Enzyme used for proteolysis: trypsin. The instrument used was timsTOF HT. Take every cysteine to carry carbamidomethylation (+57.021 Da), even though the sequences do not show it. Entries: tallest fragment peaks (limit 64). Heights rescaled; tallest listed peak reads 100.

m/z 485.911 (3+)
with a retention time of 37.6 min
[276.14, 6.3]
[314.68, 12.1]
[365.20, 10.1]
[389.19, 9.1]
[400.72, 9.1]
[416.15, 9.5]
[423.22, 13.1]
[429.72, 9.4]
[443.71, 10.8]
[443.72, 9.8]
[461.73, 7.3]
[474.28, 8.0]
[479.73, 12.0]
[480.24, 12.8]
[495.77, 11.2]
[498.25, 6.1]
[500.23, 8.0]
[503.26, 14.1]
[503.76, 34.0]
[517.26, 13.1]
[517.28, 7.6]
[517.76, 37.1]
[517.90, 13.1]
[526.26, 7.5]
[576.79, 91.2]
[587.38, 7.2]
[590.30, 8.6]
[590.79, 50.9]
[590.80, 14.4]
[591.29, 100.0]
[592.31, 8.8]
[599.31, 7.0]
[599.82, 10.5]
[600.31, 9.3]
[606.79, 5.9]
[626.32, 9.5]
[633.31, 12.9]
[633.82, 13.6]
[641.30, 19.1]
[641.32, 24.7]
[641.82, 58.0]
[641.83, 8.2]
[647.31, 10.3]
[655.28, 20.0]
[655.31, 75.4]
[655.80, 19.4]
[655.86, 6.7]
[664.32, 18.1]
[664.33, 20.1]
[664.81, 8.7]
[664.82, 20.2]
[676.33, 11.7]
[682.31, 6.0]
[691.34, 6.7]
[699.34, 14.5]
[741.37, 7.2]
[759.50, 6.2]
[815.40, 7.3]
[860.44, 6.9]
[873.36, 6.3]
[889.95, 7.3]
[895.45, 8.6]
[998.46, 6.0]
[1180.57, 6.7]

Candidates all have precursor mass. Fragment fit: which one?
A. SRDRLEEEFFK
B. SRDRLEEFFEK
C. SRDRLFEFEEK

(B)
Matched b and y ions by option: 5 for A, 9 for B and 6 for C.

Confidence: near certain, 99%
Labelled peaks:
mz,ion
423.22,y3
699.34,y5
606.79,y9++
314.68,b5++
443.72,b7++
517.26,b8++
1180.57,b9
590.79,b9++
655.31,b10++
682.31,y5-NH3
676.33,y10-NH3++
498.25,b4-NH3
480.24,p-NH3+++